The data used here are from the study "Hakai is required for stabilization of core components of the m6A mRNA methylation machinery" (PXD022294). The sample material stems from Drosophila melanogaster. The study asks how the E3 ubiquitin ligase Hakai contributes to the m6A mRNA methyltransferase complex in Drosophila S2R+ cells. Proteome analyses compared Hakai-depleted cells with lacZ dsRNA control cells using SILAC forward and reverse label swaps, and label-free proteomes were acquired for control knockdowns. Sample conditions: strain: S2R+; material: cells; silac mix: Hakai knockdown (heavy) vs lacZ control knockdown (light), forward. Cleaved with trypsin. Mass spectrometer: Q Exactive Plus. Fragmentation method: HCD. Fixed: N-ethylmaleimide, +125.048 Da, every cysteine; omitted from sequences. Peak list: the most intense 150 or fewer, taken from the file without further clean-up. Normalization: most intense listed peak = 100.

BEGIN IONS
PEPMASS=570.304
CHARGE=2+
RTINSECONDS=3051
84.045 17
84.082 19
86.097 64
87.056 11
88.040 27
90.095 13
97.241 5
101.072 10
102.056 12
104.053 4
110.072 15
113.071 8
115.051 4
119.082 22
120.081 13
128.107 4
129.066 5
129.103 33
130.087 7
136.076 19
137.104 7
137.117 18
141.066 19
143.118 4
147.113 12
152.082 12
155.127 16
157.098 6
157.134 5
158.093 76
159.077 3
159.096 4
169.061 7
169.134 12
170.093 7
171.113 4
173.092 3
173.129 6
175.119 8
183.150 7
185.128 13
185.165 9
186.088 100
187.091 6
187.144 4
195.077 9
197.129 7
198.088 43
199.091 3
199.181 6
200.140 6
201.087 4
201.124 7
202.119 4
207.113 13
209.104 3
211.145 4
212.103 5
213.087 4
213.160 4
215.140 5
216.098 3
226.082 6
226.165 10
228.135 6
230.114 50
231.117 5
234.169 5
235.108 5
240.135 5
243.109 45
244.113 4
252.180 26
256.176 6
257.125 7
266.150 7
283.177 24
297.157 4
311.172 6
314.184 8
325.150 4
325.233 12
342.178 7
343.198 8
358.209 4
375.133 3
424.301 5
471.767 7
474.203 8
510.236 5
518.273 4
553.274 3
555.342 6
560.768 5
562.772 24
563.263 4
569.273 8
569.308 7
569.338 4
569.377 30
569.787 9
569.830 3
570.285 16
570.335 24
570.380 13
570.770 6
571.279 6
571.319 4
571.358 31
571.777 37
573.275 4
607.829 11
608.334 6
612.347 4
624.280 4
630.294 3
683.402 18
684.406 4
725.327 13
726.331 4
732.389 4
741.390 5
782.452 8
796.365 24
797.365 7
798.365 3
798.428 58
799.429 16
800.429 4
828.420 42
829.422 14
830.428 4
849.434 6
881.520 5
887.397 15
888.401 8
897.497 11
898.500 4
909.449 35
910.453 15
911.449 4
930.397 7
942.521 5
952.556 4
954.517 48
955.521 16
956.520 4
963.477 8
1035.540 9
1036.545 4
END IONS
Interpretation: NAGVDGAMVVAK(+8) (99%)
Modified residues: a heavy SILAC label on K12
Bond coverage: 9 of 11
Precursor neutral mass: 1138.593 Da
Order not shown by the fragments: N1-A2, G6-A7
Matched peaks:
ion	m/z
a1	87.056
immonium D	88.040
immonium M	104.053
y1-H2O	137.117
y1	155.127
a2	158.093
a2 M+1	159.096
b2-NH3	169.061
b2	186.088
b2 M+1	187.091
b3-NH3	226.082
y2	226.165
internal AGV	228.135
b3	243.109
b3 M+1	244.113
a4	314.184
b4-NH3	325.150
y3	325.233
b4	342.178
internal DGAM	375.133
y4	424.301
y5	555.342
y7	683.402
y7 M+1	684.406
y8	798.428
y8 M+1	799.429
y8 M+2	800.429
y9	897.497
y9 M+1	898.500
y10	954.517
y10 M+1	955.521
y10 M+2	956.520